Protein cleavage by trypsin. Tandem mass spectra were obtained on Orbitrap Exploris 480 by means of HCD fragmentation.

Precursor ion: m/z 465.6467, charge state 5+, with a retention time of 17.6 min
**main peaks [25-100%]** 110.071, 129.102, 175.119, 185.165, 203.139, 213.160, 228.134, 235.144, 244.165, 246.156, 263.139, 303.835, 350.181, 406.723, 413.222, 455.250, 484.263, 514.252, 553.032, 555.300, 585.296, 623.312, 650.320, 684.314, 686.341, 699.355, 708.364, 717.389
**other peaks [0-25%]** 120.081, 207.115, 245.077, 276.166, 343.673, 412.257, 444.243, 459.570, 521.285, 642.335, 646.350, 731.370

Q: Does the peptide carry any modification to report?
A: No, there is none to report.

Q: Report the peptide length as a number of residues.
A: 22 residues.

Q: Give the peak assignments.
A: {"175.119": "y1 +R", "276.166": "y2 +T", "413.222": "y3 +H", "207.115": "y3^2", "484.263": "y4 +A", "555.300": "y5 +A", "642.335": "y6 +S", "699.355": "y7 +G", "350.181": "y7^2", "406.723": "y8^2 +L", "455.250": "y9^2 +P", "303.835": "y9^3", "228.134": "b2 +VQ", "623.312": "b11^2", "708.364": "b13^2 +LG", "110.071": "H immonium"}

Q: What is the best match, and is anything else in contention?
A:
* VQLKGVCQHHDLGPLGSAAHTR | 99%

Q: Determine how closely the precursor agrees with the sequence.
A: The error is +0.2 ppm, given a calculated m/z of 465.6466.

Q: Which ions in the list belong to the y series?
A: y1, y2, y3, y4, y5, y6, y7, y8 and y9.

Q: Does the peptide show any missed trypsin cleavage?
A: 1 missed: after K4.

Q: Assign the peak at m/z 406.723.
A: m/z 406.723 is due to y8^2, that is, the last 8 residues (LGSAAHTR), charge 2+.